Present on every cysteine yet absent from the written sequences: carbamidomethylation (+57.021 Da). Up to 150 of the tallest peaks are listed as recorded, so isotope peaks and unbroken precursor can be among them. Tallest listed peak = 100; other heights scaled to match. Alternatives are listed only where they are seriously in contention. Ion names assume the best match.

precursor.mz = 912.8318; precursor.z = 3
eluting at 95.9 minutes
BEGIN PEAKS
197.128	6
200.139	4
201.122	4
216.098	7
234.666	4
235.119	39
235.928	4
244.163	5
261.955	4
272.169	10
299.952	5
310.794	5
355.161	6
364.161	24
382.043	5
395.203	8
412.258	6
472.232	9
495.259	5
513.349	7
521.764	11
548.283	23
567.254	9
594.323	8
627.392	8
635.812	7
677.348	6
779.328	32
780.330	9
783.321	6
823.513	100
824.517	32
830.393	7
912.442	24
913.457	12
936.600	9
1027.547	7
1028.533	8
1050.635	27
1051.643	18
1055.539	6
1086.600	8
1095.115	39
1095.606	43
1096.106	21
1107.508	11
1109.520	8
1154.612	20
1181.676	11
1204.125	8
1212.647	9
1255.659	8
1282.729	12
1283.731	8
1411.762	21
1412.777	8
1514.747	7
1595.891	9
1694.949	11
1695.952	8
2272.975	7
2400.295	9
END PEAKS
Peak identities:
y4: 513.349
y5: 627.392
y7: 823.513
y7(2+): 412.258
y8: 936.600
y9: 1050.635
y10: 1181.676
y11: 1282.729
y12: 1411.762
y14: 1595.891
y15: 1694.949
y20(2+): 1095.115
b5: 548.283
b9(2+): 472.232
b10(2+): 521.764
b12: 1212.647
b20(2+): 1055.539
y3-NH3(2+): 200.139
y20-NH3(2+): 1086.600
b4-H2O(2+): 201.122
int PV: 197.128
int PH: 235.119
int PHE: 364.161
int PPNSVV: 594.323
y7+i: 824.517
y9+i: 1051.643
y11+i: 1283.731
y12+i: 1412.777
y15+i: 1695.952
Shortlist:
1) LAPHEPPNSVVALETMNLPVNPIKR 0.99
Theoretical neutral mass: 2735.4793 Da | Error: -2.1 ppm | Share of listed intensity explained: 59% | Bond coverage: 13 of 24 | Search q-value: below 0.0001 | Protein match: NDUFB6 (MEDL_17043, A0A8S3R5L2) | Position in protein: 71-95 | Species: Mytilus edulis

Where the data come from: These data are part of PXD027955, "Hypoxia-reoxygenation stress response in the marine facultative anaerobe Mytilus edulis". Sample origin: Mytilus edulis. Digestion protease: trypsin. Spectra were acquired on Q Exactive.